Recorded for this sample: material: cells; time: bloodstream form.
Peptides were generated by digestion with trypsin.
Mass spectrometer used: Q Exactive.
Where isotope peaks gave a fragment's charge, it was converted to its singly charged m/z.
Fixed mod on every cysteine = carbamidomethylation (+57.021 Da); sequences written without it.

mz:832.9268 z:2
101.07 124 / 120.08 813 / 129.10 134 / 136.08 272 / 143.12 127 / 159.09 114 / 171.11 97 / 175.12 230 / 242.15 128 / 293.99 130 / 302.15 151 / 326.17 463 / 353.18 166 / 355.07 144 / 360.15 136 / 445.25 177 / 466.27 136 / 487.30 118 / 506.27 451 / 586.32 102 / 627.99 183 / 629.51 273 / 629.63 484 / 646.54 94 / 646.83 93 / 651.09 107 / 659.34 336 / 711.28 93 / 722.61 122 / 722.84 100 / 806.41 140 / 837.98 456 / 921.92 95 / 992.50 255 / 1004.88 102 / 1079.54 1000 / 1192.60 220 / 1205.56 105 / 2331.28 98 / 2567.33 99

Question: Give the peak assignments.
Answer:
- 175.12: y1
- 487.30: y4
- 659.34: y6
- 806.41: y7
- 992.50: y8
- 1079.54: y9
- 1192.60: y10
- 360.15: b3
- 586.32: b5
- 101.07: imm. Q
- 120.08: imm. F
- 159.09: imm. W

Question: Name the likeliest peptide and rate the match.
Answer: FPDLLSWFGDQAIR (0.99)

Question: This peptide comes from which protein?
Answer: Kinesin, putative (Tb11.02.0090, Q386R1), residues 975 to 988.

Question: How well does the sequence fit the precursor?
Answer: Theory gives m/z 832.9252; the error is then +1.9 ppm.